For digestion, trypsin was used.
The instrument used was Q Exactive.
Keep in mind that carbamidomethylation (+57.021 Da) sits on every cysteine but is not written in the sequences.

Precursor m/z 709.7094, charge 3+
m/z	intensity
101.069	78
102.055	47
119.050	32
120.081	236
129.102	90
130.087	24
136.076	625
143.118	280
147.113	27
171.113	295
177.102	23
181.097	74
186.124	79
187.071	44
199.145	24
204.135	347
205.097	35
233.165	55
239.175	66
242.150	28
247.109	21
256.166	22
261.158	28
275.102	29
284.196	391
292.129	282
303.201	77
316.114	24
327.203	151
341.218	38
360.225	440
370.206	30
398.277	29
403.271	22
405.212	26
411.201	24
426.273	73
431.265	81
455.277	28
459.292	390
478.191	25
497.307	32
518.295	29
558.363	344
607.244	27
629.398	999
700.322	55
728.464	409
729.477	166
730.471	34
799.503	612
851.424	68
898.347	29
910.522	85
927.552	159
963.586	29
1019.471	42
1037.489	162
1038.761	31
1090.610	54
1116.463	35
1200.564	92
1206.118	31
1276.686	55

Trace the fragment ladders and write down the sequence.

Given a precursor m/z of 709.7094 and a charge of 3+, the neutral mass equals 2126.106 Da.

y-ion ladder, read starting at the C-terminus, from H2O plus a proton (19.018):
y1 147.113: +128.095 = K
y2 204.135: +57.022 = G
y3 303.201: +99.066 = V
y4 360.225: +57.024 = G
y5 459.292: +99.067 = V
y6 558.363: +99.071 = V
y7 629.398: +71.035 = A
y8 728.464: +99.066 = V
y9 799.503: +71.039 = A
y10 927.552: +128.049 = Q
y11 1090.610: +163.058 = Y
y? 1276.686: +186.076 = a gap that fits W, or A + D, or E + G (order open)
Interval from the last y ion to the full peptide (MH+): 850.43 = a gap (residues unknown)

Reading from the N-terminal end, the b series starts at a proton (1.007):
b2 171.113: +170.106 = a gap that fits A + V, or G + L/I (order open)
b3 284.196: +113.083 = L/I
b4 431.265: +147.069 = F
b5 518.295: +87.030 = S
b? 851.424: +333.129 = a gap that fits F + W, or M(+15.99) + W (order open)
b? 1037.489: +186.065 = a gap that fits W, or A + D, or E + G (order open)
b? 1200.564: +163.075 = Y

Together the steps give <gap 170.106>LFS<gap 333.129><gap 186.065>YQAVAVVGVGK, with each open stretch written as its mass. Any L could be I.

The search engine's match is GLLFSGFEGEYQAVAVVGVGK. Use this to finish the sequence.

170.106 = GL (calculated 170.106)
333.129 = GFE (calculated 333.132)
186.065 = GE (calculated 186.064)
The whole peptide comes to 2126.105 Da, against 2126.106 measured.

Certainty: 99%
Assignments:
- 102.055: imm E
- 120.081: imm F
- 129.102: y1-H2O+
- 130.087: y1-NH3+
- 136.076: imm Y
- 143.118: a2+
- 147.113: y1+
- 171.113: b2+
- 177.102: internal-GF-CO
- 186.124: y2-H2O+
- 187.071: internal-EG
- 199.145: internal-VV
- 204.135: y2+
- 205.097: internal-GF
- 233.165: internal-LF-CO
- 242.150: internal-AVA
- 256.166: internal-VVG
- 261.158: internal-LF
- 284.196: b3+
- 292.129: internal-YQ
- 303.201: y3+
- 316.114: internal-EGE
- 327.203: internal-AVVG
- 341.218: internal-AVAV
- 360.225: y4+
- 370.206: internal-QAVA
- 403.271: a4+
- 405.212: internal-LFSG
- 431.265: b4+
- 459.292: y5+
- 478.191: internal-GEYQ
- 518.295: b5+
- 558.363: y6+
- 629.398: y7+
- 728.464: y8+
- 799.503: y9+
- 851.424: b8+
- 910.522: y10-NH3+
- 927.552: y10+
- 1019.471: b10-H2O+
- 1037.489: b10+
- 1090.610: y11+
- 1200.564: b11+
- 1276.686: y13+